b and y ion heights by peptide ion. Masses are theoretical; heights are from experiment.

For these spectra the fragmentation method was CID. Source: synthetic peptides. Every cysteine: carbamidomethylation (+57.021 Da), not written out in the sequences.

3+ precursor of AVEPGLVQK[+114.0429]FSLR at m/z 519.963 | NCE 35
171.113 = 90 <b2>
300.155 = 50 <b3>
375.235 = 20 <y3>
382.724 = 30 <y5²⁺>
446.754 = 20 <y6²⁺>
496.288 = 120 <y7²⁺>
567.314 = 20 <b6>
581.341 = 20 <y9²⁺>
629.867 = 1000 <y10²⁺>
666.382 = 10 <b7>
694.388 = 540 <y11²⁺>
743.922 = 10 <y12²⁺>

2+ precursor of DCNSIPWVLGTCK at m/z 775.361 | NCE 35
276.065 = 30 <b2>
390.108 = 30 <b3>
408.191 = 20 <y3>
465.213 = 60 <y4>
477.140 = 70 <b4>
480.752 = 40 <y8²⁺>
537.294 = 70 <y9²⁺>
578.297 = 60 <y5>
590.224 = 200 <b5>
637.832 = 20 <y11²⁺>
677.365 = 30 <y6>
687.277 = 70 <b6>
717.847 = 80 <y12²⁺>
863.444 = 30 <y7>
873.356 = 20 <b7>
960.497 = 1000 <y8>
972.424 = 40 <b8>
1073.581 = 50 <y9>
1085.508 = 40 <b9>
1142.530 = 10 <b10>
1160.613 = 30 <y10>
1243.578 = 10 <b11>
1274.656 = 20 <y11>
1403.608 = 40 <b12>

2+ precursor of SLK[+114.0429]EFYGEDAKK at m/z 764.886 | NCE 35
275.208 = 20 <y2>
346.245 = 160 <y3>
443.261 = 260 <b3>
461.272 = 90 <y4>
470.232 = 30 <b7²⁺>
543.759 = 20 <y9²⁺>
572.304 = 90 <b4>
590.314 = 40 <y5>
592.267 = 10 <b9²⁺>
627.786 = 20 <b10²⁺>
647.336 = 310 <y6>
664.828 = 1000 <y10²⁺>
691.833 = 50 <b11²⁺>
719.372 = 130 <b5>
721.370 = 90 <y11²⁺>
810.399 = 280 <y7>
882.436 = 130 <b6>
939.457 = 50 <b7>
957.468 = 350 <y8>
1068.500 = 160 <b8>
1086.510 = 440 <y9>
1183.527 = 140 <b9>
1254.564 = 90 <b10>
1328.648 = 70 <y10>
1382.659 = 100 <b11>

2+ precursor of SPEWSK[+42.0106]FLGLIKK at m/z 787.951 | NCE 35
275.208 = 110 <y2>
314.135 = 170 <b3>
336.244 = 20 <y6²⁺>
388.292 = 130 <y3>
452.714 = 20 <b7²⁺>
494.831 = 20 <y8²⁺>
500.214 = 170 <b4>
501.376 = 100 <y4>
509.256 = 10 <b8²⁺>
538.347 = 50 <y9²⁺>
558.397 = 520 <y5>
587.246 = 60 <b5>
594.308 = 10 <b10²⁺>
631.387 = 560 <y10²⁺>
650.850 = 10 <b11²⁺>
671.481 = 310 <y6>
695.908 = 430 <y11²⁺>
714.898 = 60 <b12²⁺>
744.435 = 480 <y12²⁺>
757.352 = 110 <b6>
818.550 = 440 <y7>
904.420 = 100 <b7>
988.655 = 370 <y8>
1017.504 = 150 <b8>
1074.526 = 100 <b9>
1075.687 = 1000 <y9>
1187.609 = 250 <b10>
1261.767 = 480 <y10>
1300.694 = 310 <b11>
1390.809 = 170 <y11>
1428.789 = 50 <b12>

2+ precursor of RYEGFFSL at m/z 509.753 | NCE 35
219.134 = 510 <y2>
320.172 = 40 <b2>
366.202 = 390 <y3>
400.690 = 60 <b6²⁺>
444.206 = 750 <b7²⁺>
449.214 = 70 <b3>
570.292 = 40 <y5>
653.304 = 620 <b5>
699.335 = 40 <y6>
800.373 = 1000 <b6>
887.405 = 580 <b7>

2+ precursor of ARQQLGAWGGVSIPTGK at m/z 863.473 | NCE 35
305.182 = 20 <y3>
356.204 = 50 <b3>
379.724 = 10 <y8²⁺>
402.235 = 560 <y4>
408.235 = 20 <y9²⁺>
456.246 = 60 <b8²⁺>
484.263 = 40 <b4>
484.757 = 30 <b9²⁺>
501.274 = 60 <y10²⁺>
513.267 = 20 <b10²⁺>
515.319 = 50 <y5>
536.793 = 20 <y11²⁺>
562.802 = 30 <b11²⁺>
565.304 = 20 <y12²⁺>
597.347 = 80 <b5>
602.351 = 130 <y6>
606.318 = 30 <b12²⁺>
654.368 = 60 <b6>
662.860 = 50 <b13²⁺>
685.875 = 40 <y14²⁺>
701.419 = 40 <y7>
711.386 = 30 <b14²⁺>
725.405 = 140 <b7>
749.904 = 90 <y15²⁺>
758.441 = 80 <y8>
790.421 = 120 <b16²⁺>
815.462 = 160 <y9>
827.955 = 160 <y16²⁺>
911.485 = 120 <b8>
968.506 = 70 <b9>
1001.541 = 80 <y10>
1025.528 = 60 <b10>
1072.579 = 40 <y11>
1124.596 = 190 <b11>
1129.600 = 50 <y12>
1211.628 = 100 <b12>
1242.684 = 40 <y13>
1324.712 = 1000 <b13>
1370.743 = 20 <y14>
1421.765 = 10 <b14>
1498.801 = 20 <y15>
1522.812 = 30 <b15>
1579.834 = 30 <b16>

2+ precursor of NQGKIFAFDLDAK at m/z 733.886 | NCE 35
218.150 = 110 <y2>
243.109 = 10 <b2>
300.130 = 20 <b3>
333.177 = 110 <y3>
354.682 = 40 <y6²⁺>
390.200 = 10 <y7²⁺>
428.225 = 70 <b4>
446.261 = 210 <y4>
463.735 = 20 <y8²⁺>
541.309 = 40 <b5>
561.288 = 450 <y5>
567.801 = 10 <b10²⁺>
584.324 = 50 <y10²⁺>
612.835 = 30 <y11²⁺>
625.314 = 20 <b11²⁺>
660.833 = 60 <b12²⁺>
676.864 = 80 <y12²⁺>
688.378 = 50 <b6>
708.356 = 410 <y6>
759.415 = 20 <b7>
779.393 = 580 <y7>
906.483 = 50 <b8>
926.462 = 1000 <y8>
1021.510 = 30 <b9>
1039.546 = 400 <y9>
1249.621 = 40 <b11>
1320.658 = 20 <b12>